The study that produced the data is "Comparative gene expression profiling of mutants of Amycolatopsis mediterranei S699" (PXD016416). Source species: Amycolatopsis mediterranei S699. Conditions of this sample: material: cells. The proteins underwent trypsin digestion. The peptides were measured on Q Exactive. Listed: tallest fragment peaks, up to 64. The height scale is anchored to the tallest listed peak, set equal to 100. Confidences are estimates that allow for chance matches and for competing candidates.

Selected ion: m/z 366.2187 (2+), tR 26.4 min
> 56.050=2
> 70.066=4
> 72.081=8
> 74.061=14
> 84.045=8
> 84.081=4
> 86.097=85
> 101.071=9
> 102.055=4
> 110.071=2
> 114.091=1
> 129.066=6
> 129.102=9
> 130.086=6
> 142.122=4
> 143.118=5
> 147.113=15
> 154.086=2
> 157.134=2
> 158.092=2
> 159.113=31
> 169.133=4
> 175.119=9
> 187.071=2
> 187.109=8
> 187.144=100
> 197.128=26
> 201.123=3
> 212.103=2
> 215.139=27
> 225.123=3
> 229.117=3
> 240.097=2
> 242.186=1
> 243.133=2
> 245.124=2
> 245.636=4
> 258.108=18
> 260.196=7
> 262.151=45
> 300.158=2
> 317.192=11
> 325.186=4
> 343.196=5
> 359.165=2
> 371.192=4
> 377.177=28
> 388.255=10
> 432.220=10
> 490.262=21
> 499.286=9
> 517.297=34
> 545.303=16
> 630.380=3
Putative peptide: TIEGAIK
Est. probability: 75%
Lower-ranked matches: TIEAGLK, probability 20%
More than one sequence is compatible with the scan.
Neutral mass: 730.423 Da
Ions assigned, assuming the first: y1 147.113; y2 260.196; y4 388.255; y5 517.297; y6 630.380; b2 215.139; y1-H2O 129.102; y1-NH3 130.086; y2-H2O 242.186; y5-H2O 499.286; b2-H2O 197.128; a1 74.061; a2 187.144; GA-CO internal 101.071; GA internal 129.066; EG internal 187.071; IE-H2O internal 225.123; EGA-H2O internal 240.097; IE internal 243.133; EGA internal 258.108; IEGA internal 371.192; imm. E-H2O 84.045; imm. K-NH3 84.081; imm. L/I 86.097; imm. E 102.055